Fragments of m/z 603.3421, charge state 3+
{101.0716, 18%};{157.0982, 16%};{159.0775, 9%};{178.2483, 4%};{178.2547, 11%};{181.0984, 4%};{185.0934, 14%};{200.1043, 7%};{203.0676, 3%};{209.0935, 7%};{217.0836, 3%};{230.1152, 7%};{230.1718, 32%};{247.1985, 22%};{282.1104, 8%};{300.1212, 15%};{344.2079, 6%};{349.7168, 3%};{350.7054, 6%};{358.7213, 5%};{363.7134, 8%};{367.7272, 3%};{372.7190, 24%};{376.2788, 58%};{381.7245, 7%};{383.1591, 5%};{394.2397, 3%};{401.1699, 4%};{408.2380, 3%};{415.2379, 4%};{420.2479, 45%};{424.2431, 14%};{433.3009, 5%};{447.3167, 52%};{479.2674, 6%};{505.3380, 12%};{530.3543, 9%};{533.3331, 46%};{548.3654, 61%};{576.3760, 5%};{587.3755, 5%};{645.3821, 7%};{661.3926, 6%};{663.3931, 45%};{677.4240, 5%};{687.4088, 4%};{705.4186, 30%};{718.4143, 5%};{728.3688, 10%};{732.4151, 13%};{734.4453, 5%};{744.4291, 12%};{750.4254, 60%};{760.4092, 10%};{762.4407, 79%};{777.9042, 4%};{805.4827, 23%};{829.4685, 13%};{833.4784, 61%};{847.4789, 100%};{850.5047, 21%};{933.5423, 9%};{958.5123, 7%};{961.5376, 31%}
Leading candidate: [TMT6plex]-W[Trp->Kynurenin]LATGAQPSDTAK[TMT6plex] - strong, 90%
Mods: a TMT 6/10/11-plex tag on the N-terminus, oxidation to kynurenine on W1 and a TMT 6/10/11-plex tag on K13
Theoretical neutral mass: 1806.9882 Da
Precursor mass error: +9.0 ppm
Bond coverage: 11 of 12
Measured neutral mass: 1807.004 Da
Residues whose order the peaks leave open: A3-T4
Annotated peaks: 101.0716 Imm-Q; 157.0982 int PS-CO; 159.0775 int TG; 185.0934 int PS; 200.1043 int AQ; 203.0676 int SD; 217.0836 int DT; 230.1152 int ATG; 230.1718 whole tag; 282.1104 int PSD-H2O; 300.1212 int PSD; 376.2788 y1; 401.1699 int PSDT; 415.2379 y6-H2O++; 420.2479 b1; 424.2431 y6++; 447.3167 y2; 479.2674 y7-H2O++; 505.3380 a2; 530.3543 y3-H2O; 533.3331 b2; 548.3654 y3; 576.3760 a3; 645.3821 y4-H2O; 663.3931 y4; 677.4240 a4; 687.4088 b4-H2O; 705.4186 b4; 732.4151 y5-H2O; 734.4453 a5; 744.4291 b5-H2O; 750.4254 y5; 762.4407 b5; 805.4827 a6; 829.4685 y6-H2O; 833.4784 b6; 847.4789 y6; 933.5423 a7; 958.5123 y7-NH3; 961.5376 b7

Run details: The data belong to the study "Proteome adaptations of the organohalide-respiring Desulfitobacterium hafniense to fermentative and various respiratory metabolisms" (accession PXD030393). Sample origin: Desulfitobacterium hafniense DCB-2. The protease used was trypsin. How were the spectra acquired? On Orbitrap Fusion Lumos, using HCD.